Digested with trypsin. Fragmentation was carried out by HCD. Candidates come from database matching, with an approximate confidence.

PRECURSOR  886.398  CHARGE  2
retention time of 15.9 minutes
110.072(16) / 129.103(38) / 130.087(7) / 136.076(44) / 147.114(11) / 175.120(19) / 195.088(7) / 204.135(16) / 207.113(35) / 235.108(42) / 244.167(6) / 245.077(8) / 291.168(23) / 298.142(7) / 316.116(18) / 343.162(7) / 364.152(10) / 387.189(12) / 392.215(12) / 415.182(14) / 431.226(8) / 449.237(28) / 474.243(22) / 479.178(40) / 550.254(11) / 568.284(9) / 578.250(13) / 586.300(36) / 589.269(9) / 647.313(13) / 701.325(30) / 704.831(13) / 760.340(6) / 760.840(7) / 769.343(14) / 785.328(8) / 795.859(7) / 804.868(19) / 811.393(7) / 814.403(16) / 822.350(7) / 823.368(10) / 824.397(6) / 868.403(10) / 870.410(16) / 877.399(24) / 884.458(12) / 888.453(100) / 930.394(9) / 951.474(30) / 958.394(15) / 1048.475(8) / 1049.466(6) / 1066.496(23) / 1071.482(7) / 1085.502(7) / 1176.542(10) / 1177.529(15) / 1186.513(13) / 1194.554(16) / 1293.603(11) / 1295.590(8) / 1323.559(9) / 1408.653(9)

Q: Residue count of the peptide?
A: Residue count: 16.

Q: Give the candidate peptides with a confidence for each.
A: YAEDVQDHIDHGTSGK - secure, 99%

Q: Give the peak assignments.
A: 147.114 -> y(1); 204.135 -> y(2); 291.168 -> y(3); 392.215 -> y(4); 449.237 -> y(5); 586.300 -> y(6); 701.325 -> y(7); 814.403 -> y(8); 951.474 -> y(9); 1066.496 -> y(10); 1194.554 -> y(11); 647.313 -> y(12)++; 1408.653 -> y(13); 704.831 -> y(13)++; 769.343 -> y(14)++; 804.868 -> y(15)++; 235.108 -> b(2); 364.152 -> b(3); 479.178 -> b(4); 578.250 -> b(5); 958.394 -> b(8); 1071.482 -> b(9); 1186.513 -> b(10); 1323.559 -> b(11); 129.103 -> y(1)-H2O; 130.087 -> y(1)-NH3; 431.226 -> y(5)-H2O; 568.284 -> y(6)-H2O; 1048.475 -> y(10)-H2O; 1049.466 -> y(10)-NH3; 1176.542 -> y(11)-H2O; 1177.529 -> y(11)-NH3; 589.269 -> y(11)-NH3++; 760.340 -> y(14)-H2O++; 760.840 -> y(14)-NH3++; 795.859 -> y(15)-H2O++; 207.113 -> a(2); 550.254 -> a(5); 930.394 -> a(8); 877.399 -> p-H2O++; 195.088 -> int HG; 245.077 -> int ED; 316.116 -> int AED; 343.162 -> int DVQ; 415.182 -> int AEDV; 110.072 -> immonium H; 136.076 -> immonium Y

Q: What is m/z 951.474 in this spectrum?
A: What appears at m/z 951.474 is y(9), namely the last 9 residues (HIDHGTSGK), charge 1+.

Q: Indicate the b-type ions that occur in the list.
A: b2, b3, b4, b5, b8, b9, b10 and b11.